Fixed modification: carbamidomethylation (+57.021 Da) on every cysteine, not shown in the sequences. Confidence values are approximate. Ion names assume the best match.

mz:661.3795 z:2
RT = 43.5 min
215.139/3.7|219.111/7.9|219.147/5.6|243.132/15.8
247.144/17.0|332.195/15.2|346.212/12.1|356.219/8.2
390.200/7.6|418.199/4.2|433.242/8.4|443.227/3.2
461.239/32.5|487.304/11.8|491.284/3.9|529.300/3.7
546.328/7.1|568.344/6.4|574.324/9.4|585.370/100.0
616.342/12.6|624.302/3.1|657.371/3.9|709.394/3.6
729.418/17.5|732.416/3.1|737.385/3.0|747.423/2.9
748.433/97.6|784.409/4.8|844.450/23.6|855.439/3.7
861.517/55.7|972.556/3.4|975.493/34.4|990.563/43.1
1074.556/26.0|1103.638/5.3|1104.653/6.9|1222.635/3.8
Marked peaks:
585.370  y5
748.433  y6
861.517  y7
990.563  y8
1103.638  y9
219.111  b2
332.195  b3
461.239  b4
574.324  b5
737.385  b6
568.344  y5-NH3
972.556  y8-H2O
443.227  b4-H2O
433.242  a4
546.328  a5
709.394  a6
215.139  internal TL
243.132  internal LE
356.219  internal LEI
390.200  internal FLE
Assignment: AFLEIYPTLVR 0.99
Share of listed intensity explained: 68% | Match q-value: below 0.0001 | Protein match: Oxygen-dependent coproporphyrinogen-III oxidase (hemF, B8GZX1) | Protein's organism: Caulobacter vibrioides
Probably co-isolated: VFVMDLEQALR (2+, m/z 660.85): b2 247.144, b3 346.212, y5 616.342, y6 729.418, y7 844.450, y8 975.493, y9 1074.556

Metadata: The sample originates from Caulobacter vibrioides NA1000. Sample details: strain: NA1000; material: whole cells. Enzyme: trypsin. Run on timsTOF Pro.